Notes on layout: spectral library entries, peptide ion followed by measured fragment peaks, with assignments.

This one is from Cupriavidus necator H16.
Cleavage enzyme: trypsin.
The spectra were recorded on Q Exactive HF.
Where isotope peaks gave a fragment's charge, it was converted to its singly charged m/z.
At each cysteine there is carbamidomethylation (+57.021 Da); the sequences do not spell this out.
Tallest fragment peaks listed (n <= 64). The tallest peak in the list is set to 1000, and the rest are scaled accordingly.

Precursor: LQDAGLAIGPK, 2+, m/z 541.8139
BEGIN PEAKS
m/z 101.07 height 81 id Imm-Q
m/z 110.07 height 69
m/z 112.05 height 119
m/z 120.08 height 115
m/z 123.14 height 25
m/z 127.09 height 67 id int GP-28
m/z 129.07 height 26 id int AG
m/z 129.10 height 157 id y1-18
m/z 130.09 height 32 id y1-17
m/z 131.12 height 1000
m/z 136.06 height 151
m/z 136.07 height 38
m/z 147.11 height 76 id y1
m/z 152.11 height 34
m/z 155.08 height 82 id int GP
m/z 166.09 height 105
m/z 167.09 height 42
m/z 187.07 height 34 id int DA
m/z 188.05 height 29
m/z 190.56 height 27
m/z 197.13 height 47
m/z 208.10 height 147
m/z 210.27 height 66
m/z 210.30 height 130
m/z 214.16 height 45 id a2
m/z 219.15 height 34
m/z 220.15 height 34
m/z 225.12 height 221 id b2-17
m/z 226.08 height 27
m/z 226.15 height 53 id y2-18
m/z 227.07 height 44
m/z 242.15 height 273 id b2
m/z 244.09 height 181 id int QD
m/z 244.17 height 225 id y2
m/z 283.18 height 34 id y3-18
m/z 298.10 height 38
m/z 301.19 height 716 id y3
m/z 313.19 height 38 id int AGLA
m/z 329.18 height 35 id a3
m/z 355.13 height 67
m/z 357.18 height 170 id b3
m/z 414.27 height 215 id y4
m/z 428.21 height 123 id b4
m/z 431.42 height 26
m/z 440.21 height 49
m/z 476.27 height 38 id y10-18^2
m/z 485.31 height 228 id y5
m/z 655.41 height 220 id y7
m/z 726.45 height 209 id y8
m/z 841.48 height 532 id y9
m/z 952.51 height 124 id y10-17
END PEAKS
Confidence: 0.99

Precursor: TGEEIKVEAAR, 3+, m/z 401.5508
BEGIN PEAKS
m/z 102.06 height 242 id Imm-E
m/z 110.07 height 49
m/z 112.09 height 52 id Imm-R-17
m/z 113.07 height 122
m/z 115.09 height 69
m/z 116.07 height 72
m/z 120.08 height 77
m/z 129.07 height 39
m/z 129.10 height 1000
m/z 129.11 height 63 id Imm-R
m/z 130.09 height 41
m/z 131.08 height 252 id a2
m/z 136.08 height 29
m/z 138.95 height 28
m/z 141.07 height 196 id b2-18
m/z 147.11 height 39
m/z 158.09 height 160 id y1-17
m/z 159.08 height 447 id b2
m/z 173.13 height 189
m/z 175.12 height 686 id y1
m/z 181.10 height 34
m/z 183.11 height 64
m/z 183.15 height 50
m/z 184.07 height 53
m/z 187.07 height 436 id int GE
m/z 195.04 height 29
m/z 197.13 height 79
m/z 199.18 height 69
m/z 201.12 height 80
m/z 212.07 height 60
m/z 215.14 height 89
m/z 227.18 height 45
m/z 229.09 height 85
m/z 231.10 height 55 id int EE-28
m/z 241.08 height 42 id int EE-18
m/z 242.19 height 74 id int IK
m/z 245.13 height 47
m/z 246.15 height 44 id y2
m/z 259.09 height 114 id int EE
m/z 262.15 height 60
m/z 288.12 height 73 id b3
m/z 300.16 height 35
m/z 316.11 height 192 id int GEE
m/z 317.19 height 191 id y3
m/z 333.19 height 69
m/z 366.25 height 37
m/z 375.23 height 103
m/z 384.26 height 35
m/z 394.76 height 32
m/z 417.16 height 31 id b4
m/z 446.23 height 304 id y4
m/z 474.30 height 128
m/z 513.78 height 39 id y9-18^2
m/z 545.30 height 404 id y5
m/z 573.37 height 62
m/z 601.37 height 36
m/z 673.40 height 370 id y6
m/z 786.48 height 83 id y7
m/z 915.52 height 39
END PEAKS
Confidence: 0.99

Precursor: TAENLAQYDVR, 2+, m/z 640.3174
BEGIN PEAKS
m/z 100.08 height 36
m/z 101.07 height 241 id Imm-Q
m/z 102.06 height 186 id Imm-E
m/z 110.07 height 105
m/z 113.11 height 27
m/z 119.08 height 33
m/z 120.08 height 28
m/z 127.09 height 41
m/z 129.07 height 34
m/z 129.10 height 86
m/z 130.05 height 39
m/z 136.08 height 91 id Imm-Y
m/z 136.83 height 27
m/z 142.10 height 35
m/z 145.10 height 996 id a2
m/z 147.11 height 35
m/z 148.31 height 28
m/z 155.08 height 63 id b2-18
m/z 158.09 height 51 id y1-17
m/z 158.15 height 27
m/z 171.08 height 44
m/z 173.09 height 756 id b2
m/z 175.12 height 353 id y1
m/z 199.07 height 47
m/z 200.10 height 62 id int AQ
m/z 200.14 height 78 id int NL-28
m/z 201.09 height 122 id int AE
m/z 201.29 height 30
m/z 209.48 height 30
m/z 216.10 height 69 id int EN-28
m/z 217.08 height 52
m/z 226.08 height 138 id int EN-18
m/z 228.13 height 77 id int NL
m/z 244.09 height 173 id int EN
m/z 251.15 height 45
m/z 257.16 height 59 id y2-17
m/z 274.19 height 1000 id y2
m/z 274.22 height 49
m/z 284.13 height 40 id b3-18
m/z 302.13 height 99 id b3
m/z 305.26 height 64
m/z 309.12 height 33
m/z 311.17 height 47
m/z 315.13 height 74 id int AEN
m/z 339.17 height 38 id int ENL-18
m/z 357.18 height 41 id int ENL
m/z 371.15 height 35
m/z 389.21 height 69 id y3
m/z 416.18 height 65 id b4
m/z 494.90 height 37
m/z 529.26 height 52 id b5
m/z 552.28 height 86 id y4
m/z 663.31 height 44 id y5-17
m/z 680.34 height 250 id y5
m/z 751.37 height 573 id y6
m/z 820.15 height 30
m/z 864.46 height 234 id y7
m/z 978.50 height 243 id y8
m/z 1090.52 height 34 id y9-17
m/z 1107.53 height 131 id y9
m/z 1108.52 height 41
m/z 1109.21 height 35
END PEAKS
Confidence: 0.99